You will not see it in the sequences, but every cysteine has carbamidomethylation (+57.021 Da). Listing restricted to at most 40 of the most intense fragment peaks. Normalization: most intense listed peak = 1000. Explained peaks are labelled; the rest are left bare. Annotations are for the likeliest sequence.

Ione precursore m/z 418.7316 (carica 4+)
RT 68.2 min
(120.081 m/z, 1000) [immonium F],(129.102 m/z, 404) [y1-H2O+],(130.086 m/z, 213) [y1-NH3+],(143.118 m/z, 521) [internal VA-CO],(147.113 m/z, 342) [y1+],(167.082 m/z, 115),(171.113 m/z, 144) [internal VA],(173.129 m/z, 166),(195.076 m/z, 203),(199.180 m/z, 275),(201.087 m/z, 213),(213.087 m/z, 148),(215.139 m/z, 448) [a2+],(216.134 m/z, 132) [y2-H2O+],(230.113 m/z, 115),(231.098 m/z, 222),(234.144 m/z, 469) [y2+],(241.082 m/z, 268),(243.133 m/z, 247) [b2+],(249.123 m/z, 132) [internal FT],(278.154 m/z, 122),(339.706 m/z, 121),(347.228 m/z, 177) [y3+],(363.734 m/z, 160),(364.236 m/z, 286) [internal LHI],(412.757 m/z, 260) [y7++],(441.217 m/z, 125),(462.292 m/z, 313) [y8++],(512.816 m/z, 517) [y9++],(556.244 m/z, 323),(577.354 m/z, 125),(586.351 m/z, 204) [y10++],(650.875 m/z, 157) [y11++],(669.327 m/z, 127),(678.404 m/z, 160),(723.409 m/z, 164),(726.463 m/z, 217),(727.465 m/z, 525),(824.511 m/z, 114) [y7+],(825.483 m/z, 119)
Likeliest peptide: LEEEFTVARLHISK, probability 99%
Modifications: none
Calculated mass: 1670.8992 Da
Precursor mass error: -1.1 ppm
Matched intensity: 60%
Bond coverage: 9 of 13
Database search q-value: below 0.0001
Species: Trichoplusia ni
Measured neutral mass: 1670.897 Da
Stretches of unproven order: L1-E2, A8-H11

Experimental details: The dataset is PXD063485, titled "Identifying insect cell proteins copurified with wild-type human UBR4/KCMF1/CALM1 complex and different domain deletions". The specimen is from Trichoplusia ni. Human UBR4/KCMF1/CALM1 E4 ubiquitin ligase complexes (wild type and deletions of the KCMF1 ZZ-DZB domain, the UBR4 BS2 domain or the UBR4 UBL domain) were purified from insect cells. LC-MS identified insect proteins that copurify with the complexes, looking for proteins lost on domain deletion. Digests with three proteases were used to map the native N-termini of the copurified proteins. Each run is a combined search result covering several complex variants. Sample details: strain: High Five cells; material: purified recombinant human UBR4/KCMF1/CALM1 complex with copurified insect proteins; extract: HisTrap affinity and size-exclusion purification. The protein sample was treated with trypsin for digestion. Instrument = Orbitrap Exploris 480; fragmentation = HCD.